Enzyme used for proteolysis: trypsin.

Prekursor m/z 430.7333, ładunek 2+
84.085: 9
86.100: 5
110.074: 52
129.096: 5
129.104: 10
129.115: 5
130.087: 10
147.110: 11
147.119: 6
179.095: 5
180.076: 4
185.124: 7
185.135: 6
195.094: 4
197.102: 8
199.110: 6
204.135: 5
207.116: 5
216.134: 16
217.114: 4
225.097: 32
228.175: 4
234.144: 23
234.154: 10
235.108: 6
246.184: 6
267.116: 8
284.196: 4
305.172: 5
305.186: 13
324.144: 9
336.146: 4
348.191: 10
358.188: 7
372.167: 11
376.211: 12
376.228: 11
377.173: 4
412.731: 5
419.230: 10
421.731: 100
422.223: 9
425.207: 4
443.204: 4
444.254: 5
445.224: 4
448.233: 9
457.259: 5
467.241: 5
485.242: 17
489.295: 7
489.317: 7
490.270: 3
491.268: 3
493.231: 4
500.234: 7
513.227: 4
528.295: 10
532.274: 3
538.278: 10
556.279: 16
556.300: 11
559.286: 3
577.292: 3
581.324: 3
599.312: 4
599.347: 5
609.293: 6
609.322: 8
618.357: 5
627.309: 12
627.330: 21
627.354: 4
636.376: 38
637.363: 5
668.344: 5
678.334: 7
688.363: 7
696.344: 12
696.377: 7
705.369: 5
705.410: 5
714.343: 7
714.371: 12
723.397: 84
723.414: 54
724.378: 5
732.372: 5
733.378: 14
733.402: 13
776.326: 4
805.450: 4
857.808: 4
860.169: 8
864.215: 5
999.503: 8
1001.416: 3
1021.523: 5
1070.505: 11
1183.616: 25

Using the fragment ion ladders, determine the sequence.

With m/z 430.7333 and charge 2+, the precursor has a neutral mass of 859.452 Da.

y ladder, read from the C-terminal end, beginning with water plus a proton (19.018):
y1 147.110: +128.092 = K
y2 234.144: +87.034 = S
y3 305.186: +71.042 = A
y5 489.295: +184.109 = a gap, perhaps A + L/I
y6 636.376: +147.081 = F
y7 723.397: +87.021 = S
Interval from the last y ion to the full peptide (MH+): 137.06 = H

b series, read from the N-terminus, starting from a proton (1.007):
b2 225.097: +224.090 = a gap, perhaps H + S
b3 372.167: +147.070 = F
b4 485.242: +113.075 = L/I
b5 556.279: +71.037 = A
b6 627.330: +71.051 = A
b7 714.371: +87.041 = S
Going from the last b ion to the whole peptide (MH+ minus water): 128.08 = K

Record: peptide HSFLAASK, matched; mass 859.455 Da, calculated. Telling L from I takes more than these masses.

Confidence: confident, 99%
Interpreted peaks: 110.07 [immonium H] | 130.09 [y1-17] | 147.11 [y1] | 197.10 [a2] | 216.13 [y2-18] | 225.10 [b2] | 234.14 [y2] | 235.11 [internal-SF] | 305.19 [y3] | 348.19 [internal-SFL] | 372.17 [b3] | 419.23 [internal-SFLA] | 421.73 [p-18^2] | 422.22 [p-17^2] | 467.24 [b4-18] | 485.24 [b4] | 489.30 [y5] | 528.30 [a5] | 538.28 [b5-18] | 556.28 [b5] | 609.32 [b6-18] | 618.36 [y6-18] | 627.33 [b6] | 636.38 [y6] | 696.34 [b7-18] | 714.37 [b7] | 723.40 [y7]